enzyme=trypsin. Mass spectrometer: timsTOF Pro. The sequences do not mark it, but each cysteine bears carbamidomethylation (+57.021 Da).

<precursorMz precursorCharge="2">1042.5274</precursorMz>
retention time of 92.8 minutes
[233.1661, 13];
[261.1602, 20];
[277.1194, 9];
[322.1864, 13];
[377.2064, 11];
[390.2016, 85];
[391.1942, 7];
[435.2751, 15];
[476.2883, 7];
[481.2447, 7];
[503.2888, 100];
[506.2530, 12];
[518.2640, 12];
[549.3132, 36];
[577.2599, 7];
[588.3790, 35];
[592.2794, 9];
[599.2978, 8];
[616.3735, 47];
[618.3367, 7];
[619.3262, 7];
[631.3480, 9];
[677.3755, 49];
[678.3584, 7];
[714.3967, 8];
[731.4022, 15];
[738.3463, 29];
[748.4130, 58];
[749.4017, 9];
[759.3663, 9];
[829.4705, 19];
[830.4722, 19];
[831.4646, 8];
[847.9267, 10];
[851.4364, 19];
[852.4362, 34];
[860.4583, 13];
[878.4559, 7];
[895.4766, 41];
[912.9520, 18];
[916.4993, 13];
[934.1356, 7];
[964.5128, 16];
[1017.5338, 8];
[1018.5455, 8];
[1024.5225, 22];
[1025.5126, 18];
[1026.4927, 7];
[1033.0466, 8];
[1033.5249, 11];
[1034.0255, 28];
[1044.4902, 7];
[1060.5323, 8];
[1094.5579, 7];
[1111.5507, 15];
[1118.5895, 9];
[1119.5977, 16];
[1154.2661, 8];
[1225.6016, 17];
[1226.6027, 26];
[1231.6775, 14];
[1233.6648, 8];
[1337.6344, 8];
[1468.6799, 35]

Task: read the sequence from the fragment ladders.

The precursor has m/z 1042.5274 and charge 2+, which gives a neutral mass of 2083.040 Da.

We read the y series from the C-terminus, starting from water plus a proton (19.018):
y2 322.1864: +303.1686 = perhaps F + R (order unknown)
y3 435.2751: +113.0887 = L/I
y4 549.3132: +114.0381 = N
y5 677.3755: +128.0623 = Q
y6 748.4130: +71.0375 = A
y7 895.4766: +147.0636 = F
y8 1024.5225: +129.0459 = E
y9 1111.5507: +87.0282 = S
y10 1225.6016: +114.0509 = N
y12 1468.6799: +243.0783 = perhaps D + Q, or E + N (order unknown)
What is left from the last y ion to MH+: 615.37 = a gap, not read here

Reading the b ions from the N-terminus, with a proton (1.007) as the start:
b2 261.1602: +260.1529 = perhaps F + L/I (order unknown)
b3 390.2016: +129.0414 = E
b4 503.2888: +113.0872 = L/I
b5 616.3735: +113.0847 = L/I
b6 731.4022: +115.0287 = D
b ion 1060.5323: +329.1301 = a gap, not read here

b 731.4022 plus y 1225.6016 differs from the neutral mass plus two protons by 128.05 = Q

Together the steps give (260.1529 Da)ELLDQNSEFAQNL(303.1686 Da), with each open stretch written as its mass. Mass does not tell L from I, so L stands for either.

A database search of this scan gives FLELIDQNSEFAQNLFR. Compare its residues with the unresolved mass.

260.1529 Da is FL, whose residues add up to 260.152.
303.1686 Da is FR, whose residues add up to 303.170.
Whole peptide: calculated 2083.037 Da, measured 2083.040.

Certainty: very high, 99%
Assigned peaks:
a(2): 233.1661
b(2): 261.1602
int(EF): 277.1194
y(2): 322.1864
b(3): 390.2016
y(3): 435.2751
b(4): 503.2888
y(4): 549.3132
a(5): 588.3790
b(5): 616.3735
y(5): 677.3755
b(6): 731.4022
y(6): 748.4130
y(14)^2: 847.9267
y(7)-17: 878.4559
y(7): 895.4766
y(8): 1024.5225
precursor-18^2: 1033.5249
precursor-17^2: 1034.0255
b(9): 1060.5323
y(9): 1111.5507
y(10): 1225.6016
y(12): 1468.6799